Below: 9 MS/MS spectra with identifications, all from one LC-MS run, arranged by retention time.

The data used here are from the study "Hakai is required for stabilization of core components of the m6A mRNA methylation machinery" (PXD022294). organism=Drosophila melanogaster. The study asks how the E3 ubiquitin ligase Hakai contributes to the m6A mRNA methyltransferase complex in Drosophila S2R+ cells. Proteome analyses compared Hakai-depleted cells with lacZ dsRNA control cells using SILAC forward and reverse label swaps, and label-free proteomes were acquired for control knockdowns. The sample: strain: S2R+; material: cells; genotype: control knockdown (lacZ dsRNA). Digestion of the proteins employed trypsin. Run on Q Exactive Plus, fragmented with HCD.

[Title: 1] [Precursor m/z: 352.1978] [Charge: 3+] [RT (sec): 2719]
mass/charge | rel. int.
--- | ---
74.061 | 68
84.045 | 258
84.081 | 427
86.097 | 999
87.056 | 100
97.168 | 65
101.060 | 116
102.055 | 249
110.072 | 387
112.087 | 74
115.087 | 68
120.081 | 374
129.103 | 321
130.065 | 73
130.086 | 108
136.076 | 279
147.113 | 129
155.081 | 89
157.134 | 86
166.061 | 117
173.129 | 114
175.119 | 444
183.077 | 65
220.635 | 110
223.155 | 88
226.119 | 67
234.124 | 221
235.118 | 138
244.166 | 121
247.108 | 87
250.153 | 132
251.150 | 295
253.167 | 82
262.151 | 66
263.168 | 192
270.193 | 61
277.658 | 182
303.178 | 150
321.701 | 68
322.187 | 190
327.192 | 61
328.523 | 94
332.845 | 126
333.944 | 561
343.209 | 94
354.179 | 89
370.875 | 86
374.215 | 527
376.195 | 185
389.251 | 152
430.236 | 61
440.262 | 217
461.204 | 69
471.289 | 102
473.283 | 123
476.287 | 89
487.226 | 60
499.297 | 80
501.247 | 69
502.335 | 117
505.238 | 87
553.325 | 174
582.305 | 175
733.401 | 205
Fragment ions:
* 175.119 = y1
* 303.178 = y2
* 374.215 = y3
* 473.283 = y4
* 733.401 = y6
* 322.187 = b3
* 582.305 = b5
* 157.134 = a2
* 84.045 = imm Q-NH3
* 86.097 = imm L/I
* 110.072 = imm H
* 112.087 = imm R-NH3
* 136.076 = imm Y
Likeliest peptide: ALHPYVAQR
Estimated confidence: very strong, 99%
Not ruled out: none
Monoisotopic mass: 1053.5720 Da | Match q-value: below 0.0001

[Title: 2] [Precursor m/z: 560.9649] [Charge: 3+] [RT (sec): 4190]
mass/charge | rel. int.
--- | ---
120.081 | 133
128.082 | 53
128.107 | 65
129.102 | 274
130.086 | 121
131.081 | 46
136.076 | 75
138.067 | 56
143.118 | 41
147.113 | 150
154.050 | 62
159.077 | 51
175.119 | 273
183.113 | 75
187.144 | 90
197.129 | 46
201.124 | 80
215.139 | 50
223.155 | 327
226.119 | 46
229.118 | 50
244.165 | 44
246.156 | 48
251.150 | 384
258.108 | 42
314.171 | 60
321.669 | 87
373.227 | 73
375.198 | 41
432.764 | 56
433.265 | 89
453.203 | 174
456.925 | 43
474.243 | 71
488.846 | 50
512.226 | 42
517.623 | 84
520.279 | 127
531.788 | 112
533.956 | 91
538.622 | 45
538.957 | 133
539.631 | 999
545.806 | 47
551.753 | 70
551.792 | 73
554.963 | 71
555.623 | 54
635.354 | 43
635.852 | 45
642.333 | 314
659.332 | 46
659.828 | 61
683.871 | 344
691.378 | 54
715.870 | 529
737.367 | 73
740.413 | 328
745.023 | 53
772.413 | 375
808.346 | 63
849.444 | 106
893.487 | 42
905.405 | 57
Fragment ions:
* 175.119 = y1
* 474.243 = y4
* 642.333 = y6
* 321.669 = y6++
* 659.332 = y11++
* 715.870 = y12++
* 772.413 = y13++
* 251.150 = b2
* 373.227 = b6++
* 520.279 = b8++
* 683.871 = y12-CH4SO++
* 740.413 = y13-CH4SO++
* 223.155 = a2
* 539.631 = parent-CH4SO+++
* 554.963 = parent-H2O+++
* 120.081 = imm F
* 659.828 = y11++ iso1
Likeliest peptide: HLIRPQFM(+15.99)PANGQR
Estimated confidence: very strong, 99%
Not ruled out: none
Monoisotopic mass: 1679.8678 Da | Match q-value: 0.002

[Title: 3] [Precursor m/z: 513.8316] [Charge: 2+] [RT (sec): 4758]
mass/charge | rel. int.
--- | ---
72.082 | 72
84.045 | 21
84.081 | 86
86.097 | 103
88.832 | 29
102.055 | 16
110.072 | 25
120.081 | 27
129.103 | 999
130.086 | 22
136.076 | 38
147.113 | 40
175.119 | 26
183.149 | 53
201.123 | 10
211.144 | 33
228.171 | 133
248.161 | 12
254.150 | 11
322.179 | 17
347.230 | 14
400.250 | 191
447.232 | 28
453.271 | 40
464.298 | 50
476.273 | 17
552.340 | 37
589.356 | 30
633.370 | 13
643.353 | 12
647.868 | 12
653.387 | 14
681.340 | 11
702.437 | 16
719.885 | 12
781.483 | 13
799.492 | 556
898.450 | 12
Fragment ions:
* 147.113 = y1
* 248.161 = y2
* 347.230 = y3
* 476.273 = y4
* 589.356 = y5
* 702.437 = y6
* 799.492 = y7
* 400.250 = y7++
* 464.298 = y8++
* 228.171 = b2
* 129.103 = y1-H2O
* 130.086 = y1-NH3
* 781.483 = y7-H2O
* 211.144 = b2-NH3
* 201.123 = VT internal
* 453.271 = PLLE internal
* 552.340 = PLLEV internal
* 653.387 = PLLEVT internal
* 72.082 = imm V
* 84.045 = imm E-H2O
* 84.081 = imm K-NH3
* 86.097 = imm L/I
* 102.055 = imm E
Likeliest peptide: VKPLLEVTK
Estimated confidence: very strong, 99%
Not ruled out: none
Monoisotopic mass: 1025.6485 Da | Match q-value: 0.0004

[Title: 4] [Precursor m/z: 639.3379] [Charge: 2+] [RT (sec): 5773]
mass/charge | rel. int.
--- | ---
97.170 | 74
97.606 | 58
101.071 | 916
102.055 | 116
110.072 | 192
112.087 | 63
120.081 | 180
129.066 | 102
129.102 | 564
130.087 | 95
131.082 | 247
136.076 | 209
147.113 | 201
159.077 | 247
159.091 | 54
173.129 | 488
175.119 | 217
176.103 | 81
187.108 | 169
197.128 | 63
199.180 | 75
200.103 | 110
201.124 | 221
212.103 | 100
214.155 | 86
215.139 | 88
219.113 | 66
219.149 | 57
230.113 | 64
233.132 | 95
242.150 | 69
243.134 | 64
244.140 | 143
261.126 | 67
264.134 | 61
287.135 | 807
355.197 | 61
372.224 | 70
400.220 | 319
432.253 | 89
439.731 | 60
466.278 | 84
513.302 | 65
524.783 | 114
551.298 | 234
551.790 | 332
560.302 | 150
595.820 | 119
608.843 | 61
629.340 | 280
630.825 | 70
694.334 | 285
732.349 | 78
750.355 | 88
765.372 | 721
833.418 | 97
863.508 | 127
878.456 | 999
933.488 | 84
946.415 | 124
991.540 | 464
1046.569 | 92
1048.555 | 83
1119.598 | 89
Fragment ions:
* 147.113 = y1
* 466.278 = y3
* 694.334 = y4
* 765.372 = y5
* 878.456 = y6
* 439.731 = y6++
* 991.540 = y7
* 1119.598 = y8
* 560.302 = y8++
* 595.820 = y9++
* 159.077 = b2
* 287.135 = b3
* 400.220 = b4
* 513.302 = b5
* 129.102 = y1-H2O
* 130.087 = y1-NH3
* 551.790 = y8-NH3++
* 131.082 = a2
* 372.224 = a4
* 630.825 = parent-NH3++
* 200.103 = AQ internal
* 214.155 = QI-CO internal
* 242.150 = QI internal
* 101.071 = imm Q
* 112.087 = imm R-NH3
* 136.076 = imm Y
Likeliest peptide: SAQILAC(+125.05)YRK
Estimated confidence: very strong, 99%
Not ruled out: none
Monoisotopic mass: 1276.6598 Da | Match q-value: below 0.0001

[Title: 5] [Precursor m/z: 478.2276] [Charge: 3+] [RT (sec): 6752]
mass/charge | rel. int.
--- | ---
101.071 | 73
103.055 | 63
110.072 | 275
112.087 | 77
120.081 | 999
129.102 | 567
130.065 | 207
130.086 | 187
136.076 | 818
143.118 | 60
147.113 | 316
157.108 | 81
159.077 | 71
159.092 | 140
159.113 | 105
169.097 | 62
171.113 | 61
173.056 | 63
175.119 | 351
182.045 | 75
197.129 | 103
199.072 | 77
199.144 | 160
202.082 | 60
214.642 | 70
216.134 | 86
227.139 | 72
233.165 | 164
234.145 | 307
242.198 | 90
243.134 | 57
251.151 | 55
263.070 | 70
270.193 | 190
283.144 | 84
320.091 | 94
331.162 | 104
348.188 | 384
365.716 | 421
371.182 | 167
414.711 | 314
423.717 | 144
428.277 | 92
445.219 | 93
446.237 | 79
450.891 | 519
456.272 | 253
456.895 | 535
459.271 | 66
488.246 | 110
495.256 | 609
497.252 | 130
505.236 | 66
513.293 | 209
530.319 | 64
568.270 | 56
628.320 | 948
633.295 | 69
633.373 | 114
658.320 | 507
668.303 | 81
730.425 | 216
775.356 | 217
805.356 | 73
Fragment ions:
* 147.113 = y1
* 234.145 = y2
* 348.188 = y3
* 495.256 = y4
* 658.320 = y5
* 805.356 = y6
* 270.193 = b2
* 456.272 = b3
* 513.293 = b4
* 628.320 = b5
* 775.356 = b6
* 129.102 = y1-H2O
* 130.086 = y1-NH3
* 216.134 = y2-H2O
* 331.162 = y3-NH3
* 242.198 = a2
* 428.277 = a3
* 456.895 = parent-CH4SO+++
* 173.056 = GD internal
* 202.082 = NS internal
* 263.070 = DM(+15.99) internal
* 320.091 = GDM(+15.99) internal
* 112.087 = imm R-NH3
* 120.081 = imm F
* 136.076 = imm Y
* 159.092 = imm W
Likeliest peptide: RLWGDM(+15.99)YFNSK
Estimated confidence: very strong, 99%
Not ruled out: none
Monoisotopic mass: 1431.6605 Da | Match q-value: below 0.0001

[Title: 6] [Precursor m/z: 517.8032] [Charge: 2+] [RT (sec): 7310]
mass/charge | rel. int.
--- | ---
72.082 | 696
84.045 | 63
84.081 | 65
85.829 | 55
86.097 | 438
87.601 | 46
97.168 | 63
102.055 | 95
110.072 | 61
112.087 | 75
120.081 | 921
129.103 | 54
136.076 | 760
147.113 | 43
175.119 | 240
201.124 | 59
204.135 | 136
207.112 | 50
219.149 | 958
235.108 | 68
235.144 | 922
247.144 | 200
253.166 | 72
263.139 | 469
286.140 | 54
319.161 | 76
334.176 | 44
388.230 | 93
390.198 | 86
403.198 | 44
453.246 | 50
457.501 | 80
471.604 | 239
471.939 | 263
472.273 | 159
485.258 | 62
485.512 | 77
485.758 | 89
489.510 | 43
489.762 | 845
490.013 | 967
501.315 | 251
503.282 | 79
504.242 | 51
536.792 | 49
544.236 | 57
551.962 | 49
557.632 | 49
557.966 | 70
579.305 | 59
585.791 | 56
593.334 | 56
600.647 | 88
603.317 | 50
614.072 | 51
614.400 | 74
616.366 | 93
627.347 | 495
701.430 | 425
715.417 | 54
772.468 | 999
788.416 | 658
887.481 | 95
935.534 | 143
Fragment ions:
* 175.119 = y1
* 388.230 = y3
* 501.315 = y4
* 614.400 = y5
* 701.430 = y6
* 772.468 = y7
* 935.534 = y8
* 263.139 = b2
* 334.176 = b3
* 403.198 = b4-H2O
* 235.144 = a2
* 201.124 = SI internal
* 207.112 = YA-CO internal
* 235.108 = YA internal
* 72.082 = imm V
* 86.097 = imm L/I
* 112.087 = imm R-NH3
* 136.076 = imm Y
Likeliest peptide: VYASILNVR
Estimated confidence: very strong, 99%
Not ruled out: none
Monoisotopic mass: 1033.5920 Da | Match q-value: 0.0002

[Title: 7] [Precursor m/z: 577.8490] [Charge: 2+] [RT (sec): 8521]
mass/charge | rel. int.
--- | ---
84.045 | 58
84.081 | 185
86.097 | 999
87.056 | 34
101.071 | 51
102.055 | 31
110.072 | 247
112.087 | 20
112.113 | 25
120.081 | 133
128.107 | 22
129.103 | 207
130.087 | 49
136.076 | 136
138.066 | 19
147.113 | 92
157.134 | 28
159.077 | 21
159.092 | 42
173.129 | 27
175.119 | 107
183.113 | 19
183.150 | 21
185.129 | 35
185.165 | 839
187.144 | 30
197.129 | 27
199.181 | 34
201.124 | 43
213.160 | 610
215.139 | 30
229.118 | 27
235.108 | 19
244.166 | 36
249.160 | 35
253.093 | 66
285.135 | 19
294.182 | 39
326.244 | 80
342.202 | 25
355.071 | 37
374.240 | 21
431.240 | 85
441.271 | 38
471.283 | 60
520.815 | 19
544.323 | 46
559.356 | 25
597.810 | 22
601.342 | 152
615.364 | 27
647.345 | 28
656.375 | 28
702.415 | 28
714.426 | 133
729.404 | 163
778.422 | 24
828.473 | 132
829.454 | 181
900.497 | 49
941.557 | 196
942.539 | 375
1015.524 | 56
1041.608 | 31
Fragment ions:
* 175.119 = y1
* 544.323 = y5
* 601.342 = y6
* 714.426 = y7
* 829.454 = y8
* 942.539 = y9
* 1041.608 = y10
* 213.160 = b2
* 326.244 = b3
* 441.271 = b4
* 185.165 = a2
* 201.124 = LD-CO internal
* 229.118 = LD internal
* 342.202 = LDL internal
* 86.097 = imm L/I
* 87.056 = imm N
* 112.087 = imm R-NH3
Likeliest peptide: IVLDLGNGVVR
Estimated confidence: very strong, 99%
Not ruled out: none
Monoisotopic mass: 1153.6819 Da | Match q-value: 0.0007

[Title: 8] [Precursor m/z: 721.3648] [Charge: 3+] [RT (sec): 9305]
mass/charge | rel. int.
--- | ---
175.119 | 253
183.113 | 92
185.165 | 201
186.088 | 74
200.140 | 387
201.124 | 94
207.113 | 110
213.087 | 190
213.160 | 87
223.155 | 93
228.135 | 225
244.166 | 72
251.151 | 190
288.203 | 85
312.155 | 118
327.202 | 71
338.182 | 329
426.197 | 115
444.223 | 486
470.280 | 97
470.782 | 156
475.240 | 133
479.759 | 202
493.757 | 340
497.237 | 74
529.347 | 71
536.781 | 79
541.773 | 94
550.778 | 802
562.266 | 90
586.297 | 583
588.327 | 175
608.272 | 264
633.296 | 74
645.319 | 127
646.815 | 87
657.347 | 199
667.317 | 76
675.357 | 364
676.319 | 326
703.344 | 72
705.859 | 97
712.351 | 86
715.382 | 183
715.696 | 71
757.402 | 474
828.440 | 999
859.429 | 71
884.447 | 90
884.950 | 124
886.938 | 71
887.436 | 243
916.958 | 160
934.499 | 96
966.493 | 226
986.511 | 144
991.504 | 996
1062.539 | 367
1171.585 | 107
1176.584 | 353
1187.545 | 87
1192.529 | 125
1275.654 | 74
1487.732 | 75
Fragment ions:
* 175.119 = y1
* 288.203 = y2
* 529.347 = y4
* 757.402 = y5
* 828.440 = y6
* 991.504 = y7
* 1062.539 = y8
* 1176.584 = y9
* 1275.654 = y10
* 1487.732 = y12
* 251.151 = b2
* 338.182 = b3
* 475.240 = b4
* 588.327 = b5
* 675.357 = b6
* 887.436 = b8
* 444.223 = b8++
* 986.511 = b9
* 493.757 = b9++
* 550.778 = b10++
* 1171.585 = b11
* 586.297 = b11++
* 703.344 = b13++
* 657.347 = b6-H2O
* 541.773 = b10-H2O++
* 223.155 = a2
* 715.696 = parent-NH3+++
* 183.113 = LS-H2O internal
* 186.088 = NA internal
* 201.124 = LS internal
* 213.087 = PD internal
* 312.155 = PDV internal
* 426.197 = PDVN internal
* 497.237 = PDVNA internal
Likeliest peptide: HLSHLSPDVNAYAC(+125.05)QLIR
Estimated confidence: very strong, 99%
Not ruled out: none
Monoisotopic mass: 2161.0739 Da | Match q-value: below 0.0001

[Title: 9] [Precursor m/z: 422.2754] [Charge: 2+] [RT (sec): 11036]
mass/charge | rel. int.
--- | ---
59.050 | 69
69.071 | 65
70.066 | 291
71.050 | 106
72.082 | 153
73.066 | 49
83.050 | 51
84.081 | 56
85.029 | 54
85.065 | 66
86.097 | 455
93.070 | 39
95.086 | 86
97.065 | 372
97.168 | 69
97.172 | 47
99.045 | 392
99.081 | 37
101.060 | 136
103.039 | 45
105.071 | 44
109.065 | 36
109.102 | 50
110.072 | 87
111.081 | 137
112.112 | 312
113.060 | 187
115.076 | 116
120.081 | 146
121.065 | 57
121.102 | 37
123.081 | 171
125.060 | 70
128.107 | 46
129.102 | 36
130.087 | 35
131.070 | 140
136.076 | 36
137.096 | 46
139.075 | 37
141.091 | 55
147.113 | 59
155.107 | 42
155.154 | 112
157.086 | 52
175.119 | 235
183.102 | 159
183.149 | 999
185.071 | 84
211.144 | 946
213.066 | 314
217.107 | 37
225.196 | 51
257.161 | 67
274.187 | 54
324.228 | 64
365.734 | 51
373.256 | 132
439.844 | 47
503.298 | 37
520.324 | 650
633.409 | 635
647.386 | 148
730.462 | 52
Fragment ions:
* 175.119 = y1
* 274.187 = y2
* 520.324 = y4
* 633.409 = y5
* 730.462 = y6
* 365.734 = y6++
* 211.144 = b2
* 324.228 = b3
* 257.161 = y2-NH3
* 503.298 = y4-NH3
* 183.149 = a2
* 70.066 = imm P
* 72.082 = imm V
* 86.097 = imm L/I
* 120.081 = imm F
Likeliest peptide: LPLVFVR
Estimated confidence: strong, 95%
Not ruled out: none
Monoisotopic mass: 842.5378 Da | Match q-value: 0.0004